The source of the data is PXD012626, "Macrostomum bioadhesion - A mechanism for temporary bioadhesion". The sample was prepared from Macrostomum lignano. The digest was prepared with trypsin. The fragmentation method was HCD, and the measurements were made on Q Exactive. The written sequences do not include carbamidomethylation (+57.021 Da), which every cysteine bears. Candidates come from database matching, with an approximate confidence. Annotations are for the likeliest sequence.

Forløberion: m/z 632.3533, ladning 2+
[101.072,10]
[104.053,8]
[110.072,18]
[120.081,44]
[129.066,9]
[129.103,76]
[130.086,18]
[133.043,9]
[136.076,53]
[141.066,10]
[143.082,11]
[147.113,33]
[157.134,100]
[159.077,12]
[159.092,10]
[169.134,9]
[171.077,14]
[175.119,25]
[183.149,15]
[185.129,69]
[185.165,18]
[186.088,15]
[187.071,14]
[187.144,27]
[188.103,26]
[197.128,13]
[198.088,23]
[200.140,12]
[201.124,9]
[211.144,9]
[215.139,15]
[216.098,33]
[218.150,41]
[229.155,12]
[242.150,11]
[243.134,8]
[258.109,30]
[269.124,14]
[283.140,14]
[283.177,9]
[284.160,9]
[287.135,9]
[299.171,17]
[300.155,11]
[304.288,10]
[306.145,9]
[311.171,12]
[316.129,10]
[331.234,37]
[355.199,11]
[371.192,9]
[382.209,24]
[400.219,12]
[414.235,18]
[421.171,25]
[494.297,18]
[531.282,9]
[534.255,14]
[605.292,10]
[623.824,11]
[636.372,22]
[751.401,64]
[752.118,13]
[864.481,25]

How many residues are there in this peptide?
12 residues in total.

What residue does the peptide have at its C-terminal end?
K (lysine).

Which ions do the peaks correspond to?
  147.11 y1
  218.15 y2
  331.23 y3
  494.30 y4
  636.37 y6
  751.40 y7
  864.48 y8
  185.13 b2
  299.17 b3
  400.22 b4
  129.10 y1-H2O
  130.09 y1-NH3
  200.14 y2-H2O
  201.12 y2-NH3
  531.28 y10-H2O^2+
  382.21 b4-H2O
  157.13 a2
  143.08 int AA
  159.08 int DA-CO
  186.09 int AN
  187.07 int DA
  187.14 int TI-CO
  188.10 int NT-CO
  197.13 int TI-H2O
  198.09 int NT-H2O
  215.14 int TI
  216.10 int NT
  258.11 int DAA
  269.12 int ANT-H2O
  287.14 int ANT
  300.16 int IDA
  306.15 int AAY
  371.19 int IDAA
  421.17 int DAAY
  136.08 imm(Y)

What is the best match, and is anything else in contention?
LANTIDAAYLAK
Conf.: firm, 99%

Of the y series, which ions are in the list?
y1, y2, y3, y4, y6, y7 and y8.

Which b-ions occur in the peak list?
b2, b3 and b4.

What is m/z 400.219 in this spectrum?
Ion b4 is the peak at m/z 400.219: the first 4 residues (LANT), charge 1+.

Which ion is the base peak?
The ion a2 accounts for m/z 157.134: the first 2 residues (LA), charge 1+, minus CO.